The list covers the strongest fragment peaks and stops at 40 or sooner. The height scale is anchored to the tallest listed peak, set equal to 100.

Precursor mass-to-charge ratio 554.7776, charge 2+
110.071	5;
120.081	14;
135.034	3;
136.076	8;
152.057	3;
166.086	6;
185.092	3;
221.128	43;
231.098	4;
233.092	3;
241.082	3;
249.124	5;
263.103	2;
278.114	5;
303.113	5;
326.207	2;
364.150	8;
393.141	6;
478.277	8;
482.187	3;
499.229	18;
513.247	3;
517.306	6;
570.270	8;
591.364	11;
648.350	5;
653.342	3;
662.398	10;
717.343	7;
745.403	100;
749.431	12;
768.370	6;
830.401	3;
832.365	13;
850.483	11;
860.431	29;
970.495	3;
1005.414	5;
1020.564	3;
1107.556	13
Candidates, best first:
1. TFDPMTRQI [99%]
Modified residues: none
Matched intensity: 55%
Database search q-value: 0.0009
Protein: Mediator of RNA polymerase II transcription subunit 26 (MED26, O95402)
Residues: 426-434
Protein's organism: Homo sapiens
Precursor neutral mass: 1107.541 Da
Order taken from the database: T1-F2, T6-I9
Fragment ions: 120.081 imm F | 221.128 a2 | 249.124 b2 | 263.103 internal FD | 364.150 b3 | 517.306 y4 | 648.350 y5 | 745.403 y6 | 832.365 b7-NH3 | 860.431 y7
Apparently also in the isolation window: EETSAIRVGF/2 at m/z 554.79, with 166.086 y1 | 478.277 y4 | 591.364 y5 | 662.398 y6 | 749.431 y7 | 850.483 y8

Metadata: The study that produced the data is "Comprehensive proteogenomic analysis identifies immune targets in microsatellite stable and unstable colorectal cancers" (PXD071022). Material from Homo sapiens was analysed. Sample conditions: material: primary tumor tissue (sigmoid colon); clinical group: colon adenocarcinoma; extract: HLA class I peptides (W6/32 immunoprecipitation). The samples were not digested with a protease. Run on Orbitrap Ascend.